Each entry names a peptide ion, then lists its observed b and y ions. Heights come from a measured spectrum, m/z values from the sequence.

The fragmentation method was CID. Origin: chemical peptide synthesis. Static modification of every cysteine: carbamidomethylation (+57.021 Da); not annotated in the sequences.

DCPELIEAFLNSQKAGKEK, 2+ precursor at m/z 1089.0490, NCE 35
373.118 1 b3 / 404.250 2 y3 / 461.272 6 y4 / 495.272 1 y9^2 /
502.160 6 b4 / 532.309 9 y5 / 615.244 12 b5 / 625.349 2 y11^2 /
660.404 8 y6 / 725.388 3 y13^2 / 728.328 8 b6 / 781.930 3 y14^2 /
788.462 2 y7 / 823.398 1 b14^2 / 838.473 14 y15^2 / 857.371 8 b7 /
875.495 14 y8 / 887.427 3 b16^2 / 902.994 3 y16^2 / 928.408 10 b8 /
951.475 65 b17^2 / 951.520 65 y17^2 / 989.537 27 y9 / 1015.996 28 b18^2 /
1031.536 100 y18^2 / 1075.476 9 b9 / 1102.621 20 y10 / 1188.561 8 b10 /
1249.690 27 y11 / 1302.604 5 b11 / 1320.727 28 y12 / 1389.635 3 b12 /
1449.770 36 y13 / 1517.694 2 b13 / 1562.854 14 y14 / 1645.789 1 b14 /
1675.938 4 y15 / 1716.826 5 b15 / 1773.848 2 b16 / 1804.980 1 y16 /
1901.943 3 b17 / 1902.033 3 y17

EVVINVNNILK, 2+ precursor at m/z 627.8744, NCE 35
229.118 12 b2 / 260.197 7 y2 / 301.187 1 y5^2 / 328.187 18 b3 /
350.721 1 y6^2 / 373.281 3 y3 / 407.743 1 y7^2 / 441.271 9 b4 /
464.285 21 y8^2 / 487.324 8 y4 / 513.819 30 y9^2 / 555.314 6 b5 /
563.353 2 y10^2 / 601.367 49 y5 / 654.382 7 b6 / 700.435 32 y6 /
768.425 2 b7 / 814.478 100 y7 / 882.468 1 b8 / 927.562 43 y8 /
995.552 4 b9 / 1026.631 22 y9 / 1108.636 5 b10 / 1125.699 1 y10

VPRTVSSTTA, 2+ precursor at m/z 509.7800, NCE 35
191.103 24 y2 / 197.128 2 b2 / 277.176 1 b5^2 / 292.150 4 y3 /
353.230 6 b3 / 364.208 1 b7^2 / 379.182 2 y4 / 411.719 2 y8^2 /
414.732 4 b8^2 / 454.277 6 b4 / 460.246 23 y9^2 / 465.256 100 b9^2 /
466.214 45 y5 / 553.346 16 b5 / 565.283 1 y6 / 640.378 12 b6 /
666.330 3 y7 / 727.410 10 b7 / 822.432 5 y8 / 828.457 49 b8 /
919.484 3 y9 / 929.505 3 b9

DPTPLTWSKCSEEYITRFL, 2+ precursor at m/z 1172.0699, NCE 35
411.187 1 b4 / 435.271 2 y3 / 524.271 1 b5 / 536.319 7 y4 /
579.295 1 y9^2 / 593.782 1 b10^2 / 625.319 1 b6 / 637.298 1 b11^2 /
649.403 5 y5 / 659.311 1 y10^2 / 723.358 1 y11^2 / 766.340 1 b13^2 /
766.874 1 y12^2 / 811.398 3 b7 / 812.466 13 y6 / 847.872 1 b14^2 /
859.914 2 y13^2 / 898.430 2 b8 / 910.438 10 y14^2 / 941.509 9 y7 /
966.980 2 y15^2 / 1015.506 100 y16^2 / 1026.526 2 b9 / 1032.988 5 b17^2 /
1070.552 9 y8 / 1106.523 18 b18^2 / 1114.556 100 y18^2 / 1157.584 6 y9 /
1186.556 1 b10 / 1273.588 1 b11 / 1317.614 21 y10 / 1402.631 2 b12 /
1445.709 9 y11 / 1531.673 2 b13 / 1532.741 22 y12 / 1694.737 1 b14 /
1718.821 11 y13 / 1807.821 2 b15 / 1819.868 6 y14 / 1908.868 1 b16 /
1932.952 1 y15

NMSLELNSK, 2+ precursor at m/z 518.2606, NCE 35
147.113 1 y1 / 231.140 1 y4^2 / 234.145 2 y2 / 246.091 26 b2 /
333.123 6 b3 / 348.188 6 y3 / 352.203 1 y6^2 / 395.719 1 y7^2 /
446.207 2 b4 / 461.239 14 y8^2 / 461.272 14 y4 / 575.249 4 b5 /
590.314 19 y5 / 688.333 3 b6 / 703.398 23 y6 / 790.430 100 y7 /
802.376 1 b7 / 889.408 1 b8 / 921.471 1 y8

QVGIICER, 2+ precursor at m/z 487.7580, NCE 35
175.119 1 y1 / 228.134 9 b2 / 285.156 1 b3 / 289.142 1 y4^2 /
304.162 4 y2 / 345.684 1 y5^2 / 374.195 5 y6^2 / 398.240 6 b4 /
423.729 1 y7^2 / 464.192 32 y3 / 511.324 1 b5 / 577.276 100 y4 /
671.354 1 b6 / 690.360 2 y5 / 747.382 28 y6 / 800.397 1 b7 /
846.450 1 y7

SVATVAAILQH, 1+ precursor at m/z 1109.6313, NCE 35
359.193 1 b4 / 397.219 80 y3 / 458.261 7 b5 / 510.303 74 y4 /
529.298 13 b6 / 581.341 59 y5 / 600.335 65 b7 / 652.378 99 y6 /
713.419 100 b8 / 751.446 29 y7 / 826.503 86 b9 / 852.494 25 y8 /
923.531 56 y9 / 954.562 37 b10 / 1022.599 3 y10

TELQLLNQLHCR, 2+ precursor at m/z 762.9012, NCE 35
231.098 7 b2 / 335.150 27 y2 / 344.182 8 b3 / 414.201 1 y6^2 /
470.743 1 y7^2 / 472.209 64 y3 / 472.240 64 b4 / 527.285 10 y8^2 /
585.293 52 y4 / 585.324 52 b5 / 591.314 13 y9^2 / 595.830 1 b10^2 /
647.856 74 y10^2 / 698.408 15 b6 / 712.377 4 y11^2 / 713.351 29 y5 /
812.451 4 b7 / 827.394 100 y6 / 940.478 94 y7 / 940.510 94 b8 /
1053.562 74 y8 / 1053.594 74 b9 / 1181.621 16 y9 / 1190.653 30 b10 /
1294.705 6 y10 / 1350.683 9 b11

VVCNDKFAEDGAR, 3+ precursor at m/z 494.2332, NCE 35
175.119 4 y1 / 199.144 71 b2 / 209.606 1 y4^2 / 246.156 3 y2 /
274.127 3 y5^2 / 303.178 35 y3 / 309.646 9 y6^2 / 358.673 2 b6^2 /
359.175 23 b3 / 383.180 11 y7^2 / 418.204 73 y4 / 432.208 14 b7^2 /
447.227 10 y8^2 / 467.726 20 b8^2 / 473.218 6 b4 / 504.741 8 y9^2 /
532.247 21 b9^2 / 547.247 62 y5 / 561.762 67 y10^2 / 588.245 8 b5 /
589.761 24 b10^2 / 618.272 31 b11^2 / 618.284 31 y6 / 653.790 1 b12^2 /
691.312 100 y12^2 / 716.340 9 b6 / 765.353 10 y7 / 863.408 9 b7 /
893.448 2 y8 / 934.445 7 b8 / 1008.474 1 y9 / 1063.488 1 b9

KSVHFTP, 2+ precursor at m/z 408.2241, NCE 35
116.071 6 y1 / 216.134 1 b2 / 217.118 10 y2 / 251.126 1 y4^2 /
300.169 1 b5^2 / 300.661 1 y5^2 / 315.203 2 b3 / 344.177 2 y6^2 /
350.692 65 b6^2 / 364.187 4 y3 / 452.262 8 b4 / 501.246 2 y4 /
599.330 13 b5 / 600.314 5 y5 / 687.346 7 y6 / 700.378 100 b6